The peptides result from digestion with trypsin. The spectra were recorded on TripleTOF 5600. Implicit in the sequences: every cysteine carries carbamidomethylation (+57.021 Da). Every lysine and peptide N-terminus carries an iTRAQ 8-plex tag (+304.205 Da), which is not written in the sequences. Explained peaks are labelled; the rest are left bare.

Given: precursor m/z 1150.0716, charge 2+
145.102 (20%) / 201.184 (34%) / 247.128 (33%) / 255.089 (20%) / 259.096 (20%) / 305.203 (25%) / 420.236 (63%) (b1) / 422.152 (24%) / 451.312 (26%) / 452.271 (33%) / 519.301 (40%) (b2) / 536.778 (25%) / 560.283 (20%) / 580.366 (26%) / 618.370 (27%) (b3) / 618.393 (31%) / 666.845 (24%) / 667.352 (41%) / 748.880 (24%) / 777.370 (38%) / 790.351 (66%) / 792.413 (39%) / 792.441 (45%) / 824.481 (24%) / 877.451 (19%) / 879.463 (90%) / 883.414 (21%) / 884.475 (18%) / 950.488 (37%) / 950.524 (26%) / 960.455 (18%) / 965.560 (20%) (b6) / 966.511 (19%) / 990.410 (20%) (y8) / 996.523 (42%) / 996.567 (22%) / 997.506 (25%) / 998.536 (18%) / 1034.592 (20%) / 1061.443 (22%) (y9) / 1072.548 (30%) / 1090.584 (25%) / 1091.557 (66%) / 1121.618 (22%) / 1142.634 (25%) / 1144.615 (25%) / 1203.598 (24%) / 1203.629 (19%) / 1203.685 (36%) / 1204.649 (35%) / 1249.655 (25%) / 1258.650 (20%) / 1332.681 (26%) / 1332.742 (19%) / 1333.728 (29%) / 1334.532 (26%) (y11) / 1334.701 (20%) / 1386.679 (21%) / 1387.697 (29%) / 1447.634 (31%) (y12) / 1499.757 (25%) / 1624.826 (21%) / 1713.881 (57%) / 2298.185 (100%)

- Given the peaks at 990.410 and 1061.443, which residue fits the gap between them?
  Between the peaks lies a gap of 71.033, matching alanine (A), for which the residue mass is 71.037.

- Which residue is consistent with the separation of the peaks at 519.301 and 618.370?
  The spacing comes out at 99.069. That corresponds to valine (V), residue mass 99.068.

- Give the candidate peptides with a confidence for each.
  DVVSFLSWAAEPEMEER
Est. probability: 0.99
Could also be: n/a

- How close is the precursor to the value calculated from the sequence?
  Error +6.1 ppm vs. calculated m/z 1150.0645.

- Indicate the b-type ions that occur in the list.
  b1, b2, b3 and b6.